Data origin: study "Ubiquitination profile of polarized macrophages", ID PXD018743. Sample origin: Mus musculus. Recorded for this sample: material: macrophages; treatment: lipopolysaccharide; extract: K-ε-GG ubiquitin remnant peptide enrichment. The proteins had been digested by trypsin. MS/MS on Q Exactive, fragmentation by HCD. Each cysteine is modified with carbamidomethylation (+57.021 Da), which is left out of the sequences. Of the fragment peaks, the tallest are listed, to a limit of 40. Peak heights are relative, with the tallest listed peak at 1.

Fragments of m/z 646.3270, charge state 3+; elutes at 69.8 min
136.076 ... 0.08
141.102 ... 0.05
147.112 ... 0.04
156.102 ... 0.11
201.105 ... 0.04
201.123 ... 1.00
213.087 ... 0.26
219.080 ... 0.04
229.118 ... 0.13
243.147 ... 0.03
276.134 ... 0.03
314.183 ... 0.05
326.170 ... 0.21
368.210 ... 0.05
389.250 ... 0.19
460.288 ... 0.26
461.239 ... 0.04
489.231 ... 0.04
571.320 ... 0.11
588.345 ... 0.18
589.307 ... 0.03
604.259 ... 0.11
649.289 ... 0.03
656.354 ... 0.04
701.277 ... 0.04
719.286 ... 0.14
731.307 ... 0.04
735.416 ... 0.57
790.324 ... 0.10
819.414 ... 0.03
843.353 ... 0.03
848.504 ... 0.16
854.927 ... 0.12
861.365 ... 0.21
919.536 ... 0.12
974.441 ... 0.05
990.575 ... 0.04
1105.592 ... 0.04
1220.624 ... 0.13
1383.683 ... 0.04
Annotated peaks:
mz,ion
147.112,y1+
389.250,y2+
460.288,y3+
588.345,y4+
735.416,y5+
368.210,y5++
848.504,y6+
919.536,y7+
990.575,y8+
1105.592,y9+
1220.624,y10+
1383.683,y11+
854.927,y14++
229.118,b2+
326.170,b3+
571.320,y4-NH3+
201.123,a2+
213.087,internal-PD
276.134,internal-FQ
314.183,internal-AK(gg)
489.231,internal-PDLY
589.307,internal-FQAK(gg)
604.259,internal-PDLYD
719.286,internal-PDLYDD
136.076,imm(Y)
Matches:
#1 DIPDLYDDAAIFQAK(gg)K, probability 0.99
PTMs: a diglycine remnant of ubiquitin on K15
Molecular formula: C87H133N21O29
Precursor mass error: +0.7 ppm
Share of listed intensity explained: 82%
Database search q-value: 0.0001
Organism: Mus musculus
Order not fixed by the main ion series: D1-I2, D4-L5